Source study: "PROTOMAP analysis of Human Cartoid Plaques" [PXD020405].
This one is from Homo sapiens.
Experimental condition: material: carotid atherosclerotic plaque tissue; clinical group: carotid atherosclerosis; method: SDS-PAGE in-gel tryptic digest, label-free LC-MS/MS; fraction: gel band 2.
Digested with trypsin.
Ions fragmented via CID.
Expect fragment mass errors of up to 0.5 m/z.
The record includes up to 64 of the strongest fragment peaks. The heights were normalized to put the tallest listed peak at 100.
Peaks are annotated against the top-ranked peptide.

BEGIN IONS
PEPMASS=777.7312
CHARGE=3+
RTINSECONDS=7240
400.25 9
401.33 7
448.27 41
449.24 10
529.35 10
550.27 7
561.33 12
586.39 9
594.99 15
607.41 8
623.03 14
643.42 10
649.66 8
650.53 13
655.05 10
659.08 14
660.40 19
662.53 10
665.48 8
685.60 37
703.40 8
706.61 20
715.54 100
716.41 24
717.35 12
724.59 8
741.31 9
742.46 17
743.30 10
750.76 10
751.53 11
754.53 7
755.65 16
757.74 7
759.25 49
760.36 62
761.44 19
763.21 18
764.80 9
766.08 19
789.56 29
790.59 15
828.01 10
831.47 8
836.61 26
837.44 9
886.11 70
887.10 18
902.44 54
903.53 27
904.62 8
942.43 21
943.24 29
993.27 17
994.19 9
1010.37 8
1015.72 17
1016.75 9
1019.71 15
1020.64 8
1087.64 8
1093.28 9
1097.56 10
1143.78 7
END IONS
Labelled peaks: 715.54 (b12 2+) | 886.11 (b15 2+) | 902.44 (y8) | 448.27 (y4) | 789.56 (y7) | 903.53 (y8 isotope) | 836.61 (b14 2+) | 942.43 (b8-NH3 or b16 2+) | 660.40 (y6) | 1015.72 (y9) | 993.27 (b17 2+) | 1019.71 (b18-H2O 2+) | 594.99 (b10 2+) | 790.59 (y7 isotope) | 623.03 (y11 2+) | 659.08 (b11 2+) | 561.33 (y5) | 449.24 (y4 isotope) | 529.35 (b5) | 643.42 (y6-NH3) | 1093.28 (b19 2+) | 1016.75 (y9 isotope) | 1087.64 (b9) | 703.40 (b6) | 831.47 (b7) | 1143.78 (y10)
Candidates:
  ALESQC[Propionamide]QQQTQLIEVLTAEK (prob. 0.85)
Calculated monoisotopic mass: 2330.1788 Da | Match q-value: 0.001 | Protein match: FYVE and coiled-coil domain-containing protein 1 (FYCO1, Q9BQS8) | Position in protein: 732-751 | Neutral mass: 2330.172 Da | Order taken from the database: A1-Q5, A18-E19